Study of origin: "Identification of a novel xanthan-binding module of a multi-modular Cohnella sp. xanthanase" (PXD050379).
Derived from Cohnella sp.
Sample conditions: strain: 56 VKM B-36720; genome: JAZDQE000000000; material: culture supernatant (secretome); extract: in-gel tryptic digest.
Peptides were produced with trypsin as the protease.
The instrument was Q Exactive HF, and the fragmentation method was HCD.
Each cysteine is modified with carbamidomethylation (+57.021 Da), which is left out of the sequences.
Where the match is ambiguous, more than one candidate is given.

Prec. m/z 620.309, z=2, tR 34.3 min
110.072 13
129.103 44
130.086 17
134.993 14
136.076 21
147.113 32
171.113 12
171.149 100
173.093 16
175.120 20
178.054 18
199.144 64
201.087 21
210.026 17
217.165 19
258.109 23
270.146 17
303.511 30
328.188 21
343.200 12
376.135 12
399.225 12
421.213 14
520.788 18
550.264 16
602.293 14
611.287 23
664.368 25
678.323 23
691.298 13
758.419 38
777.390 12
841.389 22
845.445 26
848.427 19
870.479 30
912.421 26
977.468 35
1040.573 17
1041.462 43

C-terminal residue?
Arginine, R.

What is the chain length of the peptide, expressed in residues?
10 residues.

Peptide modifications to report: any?
Yes, this peptide has oxidation on M9.

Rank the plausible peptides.
VVEAYQEVM(+15.99)R (99%)

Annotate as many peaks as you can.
{"y1": 175.120, "y4": 550.264, "y5": 678.323, "y6": 841.389, "y7": 912.421, "y8": 1041.462, "b2": 199.144, "b3": 328.188, "b4": 399.225, "y6-CH4SO": 777.390, "y7-CH4SO": 848.427, "y8-CH4SO": 977.468, "a2": 171.149, "imm. Y": 136.076}

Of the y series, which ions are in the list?
y1, y4, y5, y6, y7 and y8.

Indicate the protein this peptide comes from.
Flagellar hook-basal body complex protein FliE (fliE, A0ABT6TIT2, Cohnella hashimotonis), residues 92 to 101.

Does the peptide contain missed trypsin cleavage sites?
None were missed.

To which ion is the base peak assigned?
The peak at m/z 171.149 comes from a2, that is, the first 2 residues (VV), charge 1+, minus CO.